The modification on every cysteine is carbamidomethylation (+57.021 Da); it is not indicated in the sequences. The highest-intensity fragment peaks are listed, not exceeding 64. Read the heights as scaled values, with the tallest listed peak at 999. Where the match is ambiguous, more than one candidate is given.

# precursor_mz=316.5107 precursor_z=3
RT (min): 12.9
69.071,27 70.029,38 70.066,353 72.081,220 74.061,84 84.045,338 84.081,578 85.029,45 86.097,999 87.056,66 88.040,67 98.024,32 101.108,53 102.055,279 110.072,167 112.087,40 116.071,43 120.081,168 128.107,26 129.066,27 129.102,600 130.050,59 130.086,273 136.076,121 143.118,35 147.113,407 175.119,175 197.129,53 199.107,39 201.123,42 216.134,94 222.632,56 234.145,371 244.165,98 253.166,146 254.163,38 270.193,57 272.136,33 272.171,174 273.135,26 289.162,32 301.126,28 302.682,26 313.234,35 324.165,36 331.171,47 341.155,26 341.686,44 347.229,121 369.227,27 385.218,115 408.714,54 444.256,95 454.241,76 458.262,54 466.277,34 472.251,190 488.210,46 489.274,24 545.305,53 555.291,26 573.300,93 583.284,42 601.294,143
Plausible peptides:
1) LRDSELSK (0.99)
Modified residues: none | Molecular formula: C39H70N12O15 | Calculated mass: 946.5084 Da | Error: +2.0 ppm | Taxon: Mytilus edulis | Neutral mass: 946.510 Da | Residues the ladder does not order: L1-R2
What each peak is: 86.097 -> immonium L/I, 129.102 -> y1-H2O, 84.081 -> immonium K-NH3, 147.113 -> y1, 234.145 -> y2, 84.045 -> immonium E-H2O, 102.055 -> immonium E, 130.086 -> y1-NH3, 472.251 -> b4, 253.166 -> b2-NH3, 601.294 -> b5, 347.229 -> y3, 385.218 -> b3, 444.256 -> a4, 216.134 -> y2-H2O, 573.300 -> a5, 74.061 -> y1²⁺, 454.241 -> b4-H2O, 88.040 -> immonium D, 270.193 -> b2, 458.262 -> y4-H2O, 408.714 -> y7-H2O²⁺, 101.108 -> immonium K, 488.210 -> internal RDSE, 583.284 -> b5-H2O, 201.123 -> internal LS, 112.087 -> immonium R-NH3, 272.136 -> internal RD

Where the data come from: The sample was taken from Mytilus edulis. Sample details: material: digestive gland mitochondria; extract: phosphoprotein enrichment; treatment: hypoxia-reoxygenation (10 min anoxia, 15 min reoxygenation). Proteins were digested with trypsin. Analysis was carried out on Q Exactive.